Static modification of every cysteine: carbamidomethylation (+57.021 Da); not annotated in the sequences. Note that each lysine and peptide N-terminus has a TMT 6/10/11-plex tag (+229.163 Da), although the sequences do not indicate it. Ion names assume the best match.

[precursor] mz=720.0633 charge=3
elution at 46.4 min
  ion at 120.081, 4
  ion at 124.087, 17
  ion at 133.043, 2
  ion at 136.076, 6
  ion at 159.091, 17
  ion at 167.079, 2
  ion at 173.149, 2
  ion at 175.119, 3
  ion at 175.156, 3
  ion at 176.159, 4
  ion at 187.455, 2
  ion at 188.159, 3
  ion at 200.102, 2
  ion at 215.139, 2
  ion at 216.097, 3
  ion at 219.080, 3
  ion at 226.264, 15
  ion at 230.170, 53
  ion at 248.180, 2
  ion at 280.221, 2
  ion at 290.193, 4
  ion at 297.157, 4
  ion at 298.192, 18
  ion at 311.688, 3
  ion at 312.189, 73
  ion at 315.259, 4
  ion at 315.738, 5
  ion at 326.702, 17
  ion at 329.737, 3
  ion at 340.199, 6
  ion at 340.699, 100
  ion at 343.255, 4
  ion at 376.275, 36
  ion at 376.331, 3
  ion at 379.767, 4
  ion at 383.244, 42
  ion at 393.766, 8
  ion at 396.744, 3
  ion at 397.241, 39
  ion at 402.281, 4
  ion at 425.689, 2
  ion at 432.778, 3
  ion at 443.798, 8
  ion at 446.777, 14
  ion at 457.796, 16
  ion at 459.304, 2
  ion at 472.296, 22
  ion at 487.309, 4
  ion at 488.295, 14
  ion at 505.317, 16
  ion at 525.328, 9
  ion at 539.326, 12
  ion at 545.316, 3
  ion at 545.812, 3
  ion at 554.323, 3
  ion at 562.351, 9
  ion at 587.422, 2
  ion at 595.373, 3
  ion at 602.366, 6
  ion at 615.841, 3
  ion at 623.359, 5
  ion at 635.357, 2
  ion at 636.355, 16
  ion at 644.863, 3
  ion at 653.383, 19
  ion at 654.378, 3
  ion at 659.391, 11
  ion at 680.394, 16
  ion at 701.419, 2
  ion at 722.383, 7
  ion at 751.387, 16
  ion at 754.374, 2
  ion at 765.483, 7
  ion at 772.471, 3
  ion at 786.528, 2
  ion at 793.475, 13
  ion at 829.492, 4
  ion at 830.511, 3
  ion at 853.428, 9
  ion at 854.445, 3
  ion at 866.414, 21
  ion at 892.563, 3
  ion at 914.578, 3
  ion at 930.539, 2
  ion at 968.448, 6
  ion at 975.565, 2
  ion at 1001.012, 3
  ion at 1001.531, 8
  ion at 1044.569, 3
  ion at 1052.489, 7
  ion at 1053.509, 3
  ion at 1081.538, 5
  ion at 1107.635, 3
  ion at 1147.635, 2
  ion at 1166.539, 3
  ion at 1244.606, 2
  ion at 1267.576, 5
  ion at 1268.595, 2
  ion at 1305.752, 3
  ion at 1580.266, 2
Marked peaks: 376.275 (y1+); 562.351 (y2+); 722.383 (y3+); 853.428 (y4+); 968.448 (y5+); 1081.538 (y6+); 1244.606 (y7+); 587.422 (b1+); 329.737 (b2++); 786.528 (b3+); 393.766 (b3++); 914.578 (b4+); 457.796 (b4++); 539.326 (b5++); 1305.752 (b7+); 653.383 (b7++); 644.863 (b7-NH3++); 133.043 (imm. C(cam)); 136.076 (imm. Y); 159.091 (imm. W); 230.170 (whole tag)
Proposed peptide: KAQQYLDMCWK
Estimated probability: 99%
Modified residues: only the fixed ones | Chemical formula: C89[13C]12H159N20[15N]3O24S2 | Monoisotopic mass: 2157.1683 Da | Explained intensity: 24% | Bond coverage: 10 of 10 | Protein: Formin-binding protein 1-like (FNBP1L, Q5T0N5) | Location: 121-131 | Organism: Homo sapiens | Observed mass: 2157.168 Da | Order not fixed by the main ion series: none

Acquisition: The sample was obtained from Homo sapiens. Conditions of this sample: strain: SaOS-2; material: osteosarcoma cells; tmt mix: MST4 overexpression and empty vector control, three replicates each. Digested with trypsin. MS instrument: Orbitrap Fusion | fragmentation: HCD.